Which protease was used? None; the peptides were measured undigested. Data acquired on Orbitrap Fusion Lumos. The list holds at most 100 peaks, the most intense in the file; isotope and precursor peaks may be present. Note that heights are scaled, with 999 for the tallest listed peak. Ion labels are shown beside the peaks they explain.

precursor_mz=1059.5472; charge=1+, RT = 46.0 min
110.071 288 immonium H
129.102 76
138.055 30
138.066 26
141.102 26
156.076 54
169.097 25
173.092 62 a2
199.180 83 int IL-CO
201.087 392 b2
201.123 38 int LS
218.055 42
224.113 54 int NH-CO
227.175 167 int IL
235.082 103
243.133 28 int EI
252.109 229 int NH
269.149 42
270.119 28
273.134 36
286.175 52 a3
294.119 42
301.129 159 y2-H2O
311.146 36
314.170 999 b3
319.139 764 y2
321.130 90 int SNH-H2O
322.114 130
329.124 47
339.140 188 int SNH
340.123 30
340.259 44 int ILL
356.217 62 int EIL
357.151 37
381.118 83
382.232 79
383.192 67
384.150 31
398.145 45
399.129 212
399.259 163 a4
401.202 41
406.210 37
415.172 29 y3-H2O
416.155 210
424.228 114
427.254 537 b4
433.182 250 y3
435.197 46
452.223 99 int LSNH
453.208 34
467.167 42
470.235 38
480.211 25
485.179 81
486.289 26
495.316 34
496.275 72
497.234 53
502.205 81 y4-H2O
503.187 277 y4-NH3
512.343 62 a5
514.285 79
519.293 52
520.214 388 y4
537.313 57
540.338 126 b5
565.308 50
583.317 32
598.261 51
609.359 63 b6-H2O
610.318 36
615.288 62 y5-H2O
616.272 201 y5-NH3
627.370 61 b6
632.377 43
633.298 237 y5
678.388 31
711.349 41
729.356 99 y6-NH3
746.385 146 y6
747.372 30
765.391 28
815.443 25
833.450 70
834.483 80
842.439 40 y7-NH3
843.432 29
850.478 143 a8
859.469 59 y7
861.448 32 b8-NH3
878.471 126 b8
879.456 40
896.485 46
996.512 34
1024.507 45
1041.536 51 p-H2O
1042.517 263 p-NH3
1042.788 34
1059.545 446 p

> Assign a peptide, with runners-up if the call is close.
AEILLSNHY
ID confidence: 99%

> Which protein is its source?
Nuclear pore membrane glycoprotein 210 (NUP210, Q8TEM1), residues 1696 to 1704.